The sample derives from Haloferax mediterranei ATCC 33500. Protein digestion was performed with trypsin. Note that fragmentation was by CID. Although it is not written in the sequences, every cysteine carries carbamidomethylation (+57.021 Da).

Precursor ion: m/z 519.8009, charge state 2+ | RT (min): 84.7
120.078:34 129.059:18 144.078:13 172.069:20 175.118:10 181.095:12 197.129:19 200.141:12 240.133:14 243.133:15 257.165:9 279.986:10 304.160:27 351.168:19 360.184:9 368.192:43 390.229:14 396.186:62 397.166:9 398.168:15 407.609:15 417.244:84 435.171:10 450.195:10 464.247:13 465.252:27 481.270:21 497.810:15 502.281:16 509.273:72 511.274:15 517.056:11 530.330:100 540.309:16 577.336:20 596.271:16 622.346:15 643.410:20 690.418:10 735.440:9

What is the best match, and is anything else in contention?
[-17.0265]-QLGNILLER [0.99]

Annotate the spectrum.
172.069 [internal GN], 175.118 [y1], 197.129 [a2], 243.133 [internal LE], 304.160 [y2], 368.192 [a4], 396.186 [b4], 417.244 [y3], 509.273 [b5], 530.330 [y4], 622.346 [b6], 643.410 [y5], 735.440 [b7]

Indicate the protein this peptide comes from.
Small ribosomal subunit protein eS17 (rps17E, I3R7F4), residues 10 to 18.

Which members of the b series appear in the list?
b4, b5, b6 and b7.